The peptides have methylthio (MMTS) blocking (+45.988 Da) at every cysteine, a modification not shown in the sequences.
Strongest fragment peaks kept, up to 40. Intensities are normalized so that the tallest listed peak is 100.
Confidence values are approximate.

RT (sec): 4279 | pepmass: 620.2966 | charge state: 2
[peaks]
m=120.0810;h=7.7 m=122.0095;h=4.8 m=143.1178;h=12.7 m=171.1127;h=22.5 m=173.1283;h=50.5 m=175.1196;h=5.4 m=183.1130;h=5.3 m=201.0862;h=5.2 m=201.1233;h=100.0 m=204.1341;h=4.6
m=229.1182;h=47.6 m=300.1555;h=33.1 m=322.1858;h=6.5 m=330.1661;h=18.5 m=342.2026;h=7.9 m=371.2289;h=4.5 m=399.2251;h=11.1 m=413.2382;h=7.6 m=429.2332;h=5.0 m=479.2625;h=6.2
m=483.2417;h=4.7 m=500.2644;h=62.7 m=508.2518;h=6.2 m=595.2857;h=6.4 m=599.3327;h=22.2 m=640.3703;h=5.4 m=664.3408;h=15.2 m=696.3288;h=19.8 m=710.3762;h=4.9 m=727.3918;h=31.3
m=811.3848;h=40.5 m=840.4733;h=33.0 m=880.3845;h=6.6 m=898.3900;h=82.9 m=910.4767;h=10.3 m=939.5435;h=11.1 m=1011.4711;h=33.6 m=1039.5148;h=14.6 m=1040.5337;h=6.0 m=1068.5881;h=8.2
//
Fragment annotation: 175.1196 is y1 +R; 322.1858 is y2 +F; 508.2518 is y4 +GE; 595.2857 is y5 +S; 696.3288 is y6 +T; 898.3900 is y8 +SD; 1011.4711 is y9 +I; 229.1182 is b2 +DI; 342.2026 is b3 +I; 429.2332 is b4 +S; 880.3845 is y8-H2O; 201.1233 is a2; 120.0810 is F immonium
Assignment: DIISDTSGEFR
How sure: high
Other contenders: none in contention
Modifications: none
Elemental formula: C52H82N14O21
Calculated monoisotopic mass: 1238.5779 Da
Precursor mass error: +0.6 ppm
Intensity explained: 42%
Bonds covered: 8 of 10
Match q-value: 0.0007
Source protein: Annexin A2 (Anxa2, Q07936)
Taxon: Rattus norvegicus
Order taken from the database: D1-I2, G8-E9
Apparently also in the isolation window: VAEVLQVPPMR, 2+, precursor 619.85. Ions: 171.1127 is b2; 300.1555 is b3; 399.2251 is b4; 500.2644 is y4; 599.3327 is y5; 640.3703 is b6; 727.3918 is y6; 840.4733 is y7; 939.5435 is y8; 1068.5881 is y9

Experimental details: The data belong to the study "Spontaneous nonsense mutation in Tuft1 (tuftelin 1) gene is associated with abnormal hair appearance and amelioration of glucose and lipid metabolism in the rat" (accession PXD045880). The analysed material came from Rattus norvegicus. Experimental condition: strain: BXH6 recombinant inbred; material: liver; genotype: Tuft1 nonsense mutant. The sample was digested using trypsin. These are HCD spectra acquired on Orbitrap Exploris 480.